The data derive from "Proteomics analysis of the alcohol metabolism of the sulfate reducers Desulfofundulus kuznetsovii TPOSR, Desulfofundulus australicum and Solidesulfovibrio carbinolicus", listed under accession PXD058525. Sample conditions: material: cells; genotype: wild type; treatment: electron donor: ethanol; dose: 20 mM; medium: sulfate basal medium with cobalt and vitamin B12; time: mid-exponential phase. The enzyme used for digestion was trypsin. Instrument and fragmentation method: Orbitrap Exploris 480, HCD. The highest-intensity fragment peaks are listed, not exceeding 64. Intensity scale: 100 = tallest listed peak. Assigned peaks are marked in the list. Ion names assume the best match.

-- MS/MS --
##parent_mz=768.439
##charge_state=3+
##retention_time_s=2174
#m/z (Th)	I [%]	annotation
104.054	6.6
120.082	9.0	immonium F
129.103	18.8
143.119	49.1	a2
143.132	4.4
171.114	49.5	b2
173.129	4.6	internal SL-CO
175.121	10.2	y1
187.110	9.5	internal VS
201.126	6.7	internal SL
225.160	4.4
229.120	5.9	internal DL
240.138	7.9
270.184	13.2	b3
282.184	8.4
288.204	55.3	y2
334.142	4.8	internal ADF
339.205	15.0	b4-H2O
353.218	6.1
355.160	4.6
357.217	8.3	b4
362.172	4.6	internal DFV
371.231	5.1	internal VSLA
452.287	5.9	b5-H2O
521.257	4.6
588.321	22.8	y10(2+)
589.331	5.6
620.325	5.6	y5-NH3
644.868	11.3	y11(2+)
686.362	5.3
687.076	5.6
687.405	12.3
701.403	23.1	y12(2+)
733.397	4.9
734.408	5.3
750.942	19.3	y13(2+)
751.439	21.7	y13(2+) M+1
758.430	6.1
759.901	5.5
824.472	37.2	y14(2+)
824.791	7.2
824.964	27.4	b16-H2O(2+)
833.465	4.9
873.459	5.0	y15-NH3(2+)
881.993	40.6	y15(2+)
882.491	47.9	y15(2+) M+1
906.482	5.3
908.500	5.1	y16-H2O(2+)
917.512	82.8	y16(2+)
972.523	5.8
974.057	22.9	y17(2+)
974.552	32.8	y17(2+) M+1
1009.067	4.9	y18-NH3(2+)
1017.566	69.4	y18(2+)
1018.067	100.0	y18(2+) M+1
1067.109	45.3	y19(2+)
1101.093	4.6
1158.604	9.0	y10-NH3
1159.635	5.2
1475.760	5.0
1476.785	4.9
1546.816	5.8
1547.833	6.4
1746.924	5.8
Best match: AVVSLADFVLIPTRPSPHDLR [firm, 98%]
Mods: none
Formula: C105H171N29O29
Monoisotopic mass: 2302.2798 Da
Matched intensity: 83%
Bond coverage: 12 of 20
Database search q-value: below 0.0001
Source protein: Chromosome partitioning protein ParA (C3Y92_02320, A0A4P6HM31)
Position in protein: 96-116
Neutral mass: 2302.295 Da
Order not shown by the fragments: A1-V2, P12-D19